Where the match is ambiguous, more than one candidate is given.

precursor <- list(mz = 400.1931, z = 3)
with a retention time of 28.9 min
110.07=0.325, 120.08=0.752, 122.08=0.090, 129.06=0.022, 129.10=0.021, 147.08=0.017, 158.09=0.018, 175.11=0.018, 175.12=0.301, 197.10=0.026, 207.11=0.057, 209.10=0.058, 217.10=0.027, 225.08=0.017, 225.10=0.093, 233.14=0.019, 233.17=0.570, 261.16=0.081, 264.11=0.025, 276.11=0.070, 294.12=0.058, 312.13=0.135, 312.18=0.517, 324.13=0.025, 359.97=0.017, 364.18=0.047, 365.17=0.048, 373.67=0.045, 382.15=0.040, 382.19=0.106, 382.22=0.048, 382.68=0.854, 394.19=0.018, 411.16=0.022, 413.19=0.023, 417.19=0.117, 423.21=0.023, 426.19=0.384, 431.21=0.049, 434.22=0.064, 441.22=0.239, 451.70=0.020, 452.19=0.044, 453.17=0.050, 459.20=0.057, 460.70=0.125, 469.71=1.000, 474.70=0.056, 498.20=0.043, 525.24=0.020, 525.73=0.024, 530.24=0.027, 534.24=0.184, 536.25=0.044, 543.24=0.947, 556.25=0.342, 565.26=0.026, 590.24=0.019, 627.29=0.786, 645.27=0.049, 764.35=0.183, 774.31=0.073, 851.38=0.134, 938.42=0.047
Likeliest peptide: LFSSHADEHR
Certainty: almost certain
PTMs: none; Elemental formula: C51H75N17O17; Stretches of unproven order: none
Labelled peaks:
110.07=0.325 (immonium H), 120.08=0.752 (immonium F), 122.08=0.090 (n/a), 129.06=0.022 (n/a), 129.10=0.021 (n/a), 147.08=0.017 (n/a), 158.09=0.018 (y(1)-NH3), 175.11=0.018 (n/a), 175.12=0.301 (y(1)), 197.10=0.026 (int SH-CO), 207.11=0.057 (n/a), 209.10=0.058 (int HA), 217.10=0.027 (n/a), 225.08=0.017 (n/a), 225.10=0.093 (int SH), 233.14=0.019 (n/a), 233.17=0.570 (a(2)), 261.16=0.081 (b(2)), 264.11=0.025 (n/a), 276.11=0.070 (n/a), 294.12=0.058 (int SSH-H2O), 312.13=0.135 (int SSH), 312.18=0.517 (y(2)), 324.13=0.025 (int HAD), 359.97=0.017 (n/a), 364.18=0.047 (n/a), 365.17=0.048 (n/a), 373.67=0.045 (y(6)-H2O 2+), 382.15=0.040 (n/a), 382.19=0.106 (n/a), 382.22=0.048 (n/a), 382.68=0.854 (y(6) 2+), 394.19=0.018 (p-H2O 3+), 411.16=0.022 (int SHAD), 413.19=0.023 (n/a), 417.19=0.117 (y(7)-H2O 2+), 423.21=0.023 (y(3)-H2O), 426.19=0.384 (y(7) 2+), 431.21=0.049 (n/a), 434.22=0.064 (n/a), 441.22=0.239 (y(3)), 451.70=0.020 (n/a), 452.19=0.044 (n/a), 453.17=0.050 (int HADE), 459.20=0.057 (int FSSH), 460.70=0.125 (y(8)-H2O 2+), 469.71=1.000 (y(8) 2+), 474.70=0.056 (n/a), 498.20=0.043 (n/a), 525.24=0.020 (n/a), 525.73=0.024 (n/a), 530.24=0.027 (n/a), 534.24=0.184 (y(9)-H2O 2+), 536.25=0.044 (n/a), 543.24=0.947 (y(9) 2+), 556.25=0.342 (y(4)), 565.26=0.026 (n/a), 590.24=0.019 (n/a), 627.29=0.786 (y(5)), 645.27=0.049 (n/a), 764.35=0.183 (y(6)), 774.31=0.073 (n/a), 851.38=0.134 (y(7)), 938.42=0.047 (y(8))

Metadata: Sample from Homo sapiens. Fragmentation was carried out by HCD.